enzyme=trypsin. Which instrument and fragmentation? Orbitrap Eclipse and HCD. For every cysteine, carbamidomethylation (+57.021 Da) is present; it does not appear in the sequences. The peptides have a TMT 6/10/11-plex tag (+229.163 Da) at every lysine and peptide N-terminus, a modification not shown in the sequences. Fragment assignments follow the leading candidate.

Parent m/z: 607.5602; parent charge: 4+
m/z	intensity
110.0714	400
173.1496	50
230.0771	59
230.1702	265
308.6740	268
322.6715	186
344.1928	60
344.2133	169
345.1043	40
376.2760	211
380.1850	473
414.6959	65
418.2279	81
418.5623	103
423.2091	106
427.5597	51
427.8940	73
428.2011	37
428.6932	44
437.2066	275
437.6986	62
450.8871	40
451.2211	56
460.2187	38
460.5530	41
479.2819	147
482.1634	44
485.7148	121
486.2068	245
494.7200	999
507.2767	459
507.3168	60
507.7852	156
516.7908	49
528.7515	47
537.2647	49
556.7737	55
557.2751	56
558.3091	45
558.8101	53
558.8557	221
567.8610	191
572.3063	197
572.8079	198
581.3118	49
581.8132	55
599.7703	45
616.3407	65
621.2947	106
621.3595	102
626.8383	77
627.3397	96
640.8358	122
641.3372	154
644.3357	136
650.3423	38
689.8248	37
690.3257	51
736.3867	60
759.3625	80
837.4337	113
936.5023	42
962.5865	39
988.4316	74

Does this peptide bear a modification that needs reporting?
Yes, it is modified: phosphorylation on S3.

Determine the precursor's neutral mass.
It is 2426.212 Da, since (m/z − 1.00728) × 4 gives that value.

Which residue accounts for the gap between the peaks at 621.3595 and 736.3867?
Delta = 115.0272; match: aspartate (D) (residue mass 115.0269).

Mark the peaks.
- 376.28: y1
- 507.32: y2
- 621.36: y3
- 736.39: y4
- 837.43: y5
- 936.50: y6
- 556.77: b5++
- 621.29: b6++
- 689.82: b7++
- 460.22: b7+++
- 507.79: b5-H3PO4++
- 572.31: b6-H3PO4++
- 640.84: b7-H3PO4++
- 110.07: imm(H)
- 230.17: cleaved tag
- 460.55: b7+++ M+1
- 557.28: b5++ M+1
- 572.81: b6-H3PO4++ M+1
- 641.34: b7-H3PO4++ M+1
- 690.33: b7++ M+1

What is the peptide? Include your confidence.
ENS(ph)KDEHIVTDNMK
Reliability: 98%

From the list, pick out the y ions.
y1, y2, y3, y4, y5 and y6.

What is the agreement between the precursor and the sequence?
Theoretical m/z = 607.5603, thus error = -0.2 ppm.

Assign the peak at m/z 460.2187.
The peak at m/z 460.2187 belongs to b7+++, i.e. the first 7 residues (ENSKDEH), charge 3+.